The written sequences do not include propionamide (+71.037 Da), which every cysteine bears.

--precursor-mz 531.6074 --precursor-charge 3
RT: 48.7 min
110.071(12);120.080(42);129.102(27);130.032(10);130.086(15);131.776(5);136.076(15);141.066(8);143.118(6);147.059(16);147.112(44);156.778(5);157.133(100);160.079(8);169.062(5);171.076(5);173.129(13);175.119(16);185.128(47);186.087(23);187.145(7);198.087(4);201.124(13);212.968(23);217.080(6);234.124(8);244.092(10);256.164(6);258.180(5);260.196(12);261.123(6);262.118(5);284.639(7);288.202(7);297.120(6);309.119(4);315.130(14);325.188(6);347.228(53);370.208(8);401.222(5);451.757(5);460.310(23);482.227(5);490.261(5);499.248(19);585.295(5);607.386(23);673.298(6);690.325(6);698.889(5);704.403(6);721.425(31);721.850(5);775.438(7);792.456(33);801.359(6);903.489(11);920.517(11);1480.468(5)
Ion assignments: 120.08 [Imm-F]; 129.10 [y(1)-H2O]; 130.09 [y(1)-NH3]; 147.11 [y(1)]; 157.13 [a(2)]; 173.13 [int IS-CO]; 185.13 [b(2)]; 186.09 [int AN]; 201.12 [int IS]; 234.12 [int NF-CO]; 244.09 [int NE]; 256.16 [b(3)]; 260.20 [y(2)]; 262.12 [int NF]; 297.12 [int ANE-H2O]; 315.13 [int ANE]; 347.23 [y(3)]; 370.21 [b(4)]; 451.76 [y(8)-H2O++]; 460.31 [y(4)]; 482.23 [b(5)-NH3]; 499.25 [b(5)]; 607.39 [y(5)]; 673.30 [b(6)]; 704.40 [y(6)-NH3]; 721.43 [y(6)]; 775.44 [y(7)-NH3]; 792.46 [y(7)]; 801.36 [b(7)]; 903.49 [y(8)-NH3]; 920.52 [y(8)]
Ranking:
- AIANECQANFISIK (firm)
Modified residues: only the fixed ones; Calculated mass: 1591.8028 Da; Intensity explained: 74%; Bond coverage: 12 of 13; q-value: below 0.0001; Protein: Transitional endoplasmic reticulum ATPase (VCP, Q3ZBT1); Taxon: Bos taurus; Residues whose order the peaks leave open: A1-I2

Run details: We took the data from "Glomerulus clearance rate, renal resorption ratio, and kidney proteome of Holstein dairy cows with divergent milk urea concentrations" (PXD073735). The sample under study is from Bos taurus. Sample details: strain: German Holstein; material: kidney cortex and medulla; medium: total mixed ration, 15% crude protein. Protease used: trypsin. Measured on Q Exactive HF.